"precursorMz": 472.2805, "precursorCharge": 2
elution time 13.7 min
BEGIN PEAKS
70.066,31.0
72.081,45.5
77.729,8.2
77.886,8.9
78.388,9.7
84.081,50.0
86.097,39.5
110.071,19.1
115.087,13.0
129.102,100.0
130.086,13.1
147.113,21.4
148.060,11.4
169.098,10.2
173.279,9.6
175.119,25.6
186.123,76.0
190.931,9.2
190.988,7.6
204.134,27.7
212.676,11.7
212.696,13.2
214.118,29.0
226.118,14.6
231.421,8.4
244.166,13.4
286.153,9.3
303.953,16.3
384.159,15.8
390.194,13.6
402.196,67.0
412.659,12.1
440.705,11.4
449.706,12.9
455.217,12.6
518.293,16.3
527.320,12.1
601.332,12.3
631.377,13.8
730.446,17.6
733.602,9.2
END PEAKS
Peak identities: 72.081 [V immonium]; 84.081 [K-NH3 immonium]; 86.097 [L/I immonium]; 129.102 [y1-H2O]; 130.086 [y1-NH3]; 147.113 [y1]; 186.123 [a2]; 204.134 [y2]; 214.118 [b2]; 390.194 [y4]; 518.293 [y5]; 631.377 [y6]; 730.446 [y7]
Top hit: NVVIKADGK, probability 99%
PTMs: none
Calculated mass: 942.5498 Da
Bond coverage: 6 of 8
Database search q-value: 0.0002
Taxon: Mus musculus

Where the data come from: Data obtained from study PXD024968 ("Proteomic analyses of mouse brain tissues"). The sample analysed here came from Mus musculus. enzyme=trypsin. How were the spectra acquired? On Q Exactive HF, using HCD.